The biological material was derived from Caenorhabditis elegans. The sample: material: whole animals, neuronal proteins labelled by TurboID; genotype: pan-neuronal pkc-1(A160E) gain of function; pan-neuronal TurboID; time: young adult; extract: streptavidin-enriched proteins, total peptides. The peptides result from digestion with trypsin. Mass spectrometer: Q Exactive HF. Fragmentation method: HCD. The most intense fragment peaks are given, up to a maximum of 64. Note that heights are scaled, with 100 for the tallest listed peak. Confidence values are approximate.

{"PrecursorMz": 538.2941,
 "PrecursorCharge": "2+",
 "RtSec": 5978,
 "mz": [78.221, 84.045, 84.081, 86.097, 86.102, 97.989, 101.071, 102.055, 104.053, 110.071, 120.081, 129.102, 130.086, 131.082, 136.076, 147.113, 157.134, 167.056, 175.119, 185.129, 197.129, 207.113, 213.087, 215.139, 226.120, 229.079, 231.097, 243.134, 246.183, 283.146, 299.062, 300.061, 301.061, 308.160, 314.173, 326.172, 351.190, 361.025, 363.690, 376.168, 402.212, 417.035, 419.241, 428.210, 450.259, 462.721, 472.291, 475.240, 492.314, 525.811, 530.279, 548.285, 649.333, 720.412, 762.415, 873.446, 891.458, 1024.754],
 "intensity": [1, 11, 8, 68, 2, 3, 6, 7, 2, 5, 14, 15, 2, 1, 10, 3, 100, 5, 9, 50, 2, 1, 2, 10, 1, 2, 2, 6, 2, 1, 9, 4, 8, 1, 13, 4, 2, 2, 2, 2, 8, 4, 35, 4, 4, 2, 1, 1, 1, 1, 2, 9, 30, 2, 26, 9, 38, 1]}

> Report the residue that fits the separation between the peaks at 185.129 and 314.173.
The interval measures 129.044 and matches glutamate (E), residue mass 129.043.

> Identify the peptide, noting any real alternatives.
{"AIELTEPFR": "99%"}

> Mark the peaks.
- 84.045: Imm-E-H2O
- 86.097: Imm-L/I
- 102.055: Imm-E
- 120.081: Imm-F
- 157.134: a2
- 175.119: y1
- 185.129: b2
- 197.129: int. LT-H2O
- 213.087: int. TE-H2O
- 215.139: int. LT
- 231.097: int. TE
- 243.134: int. IE
- 314.173: b3
- 402.212: y3-NH3
- 419.241: y3
- 530.279: y4-H2O
- 548.285: y4
- 649.333: y5
- 762.415: y6
- 873.446: y7-H2O
- 891.458: y7